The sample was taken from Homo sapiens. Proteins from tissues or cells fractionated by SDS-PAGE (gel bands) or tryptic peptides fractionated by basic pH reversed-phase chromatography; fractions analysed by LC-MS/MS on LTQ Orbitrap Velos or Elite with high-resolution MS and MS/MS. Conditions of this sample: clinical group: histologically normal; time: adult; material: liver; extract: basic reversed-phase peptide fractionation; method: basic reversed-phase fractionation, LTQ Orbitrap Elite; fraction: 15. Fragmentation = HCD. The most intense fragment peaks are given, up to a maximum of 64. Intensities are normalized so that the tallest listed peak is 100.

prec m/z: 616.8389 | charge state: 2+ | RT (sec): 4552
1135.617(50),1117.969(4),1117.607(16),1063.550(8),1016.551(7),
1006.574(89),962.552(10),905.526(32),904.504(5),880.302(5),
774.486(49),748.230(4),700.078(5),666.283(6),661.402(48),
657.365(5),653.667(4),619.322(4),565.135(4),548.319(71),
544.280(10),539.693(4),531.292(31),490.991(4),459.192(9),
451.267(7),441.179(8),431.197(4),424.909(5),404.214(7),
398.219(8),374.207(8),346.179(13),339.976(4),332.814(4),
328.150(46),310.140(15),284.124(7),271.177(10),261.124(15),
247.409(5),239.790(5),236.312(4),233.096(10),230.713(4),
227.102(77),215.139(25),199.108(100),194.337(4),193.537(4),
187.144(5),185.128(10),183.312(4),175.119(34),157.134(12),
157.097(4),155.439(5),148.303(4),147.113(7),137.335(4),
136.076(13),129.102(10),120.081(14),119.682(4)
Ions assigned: 199.108 -> a2; 1006.574 -> y8; 227.102 -> b2; 548.319 -> y4; 1135.617 -> y9; 774.486 -> y6; 661.402 -> y5; 328.150 -> b3; 175.119 -> y1; 905.526 -> y7; 531.292 -> y4-NH3; 1117.607 -> y9-H2O; 310.140 -> b3-H2O; 261.124 -> internal PY; 346.179 -> internal TML; 136.076 -> imm. Y; 233.096 -> internal TM; 271.177 -> y2-NH3; 459.192 -> b4; 374.207 -> internal LPY; 441.179 -> b4-H2O; 451.267 -> y3; 431.197 -> a4
Top candidate: PETMLLPYLR [0.99]
Modified residues: none | Formula: C57H93N13O15S | Calculated monoisotopic mass: 1231.6635 Da | Error: -0.2 ppm | Share of listed intensity explained: 74% | Backbone bonds with an ion: 8 of 9 | Order not fixed by the main ion series: Y8-L9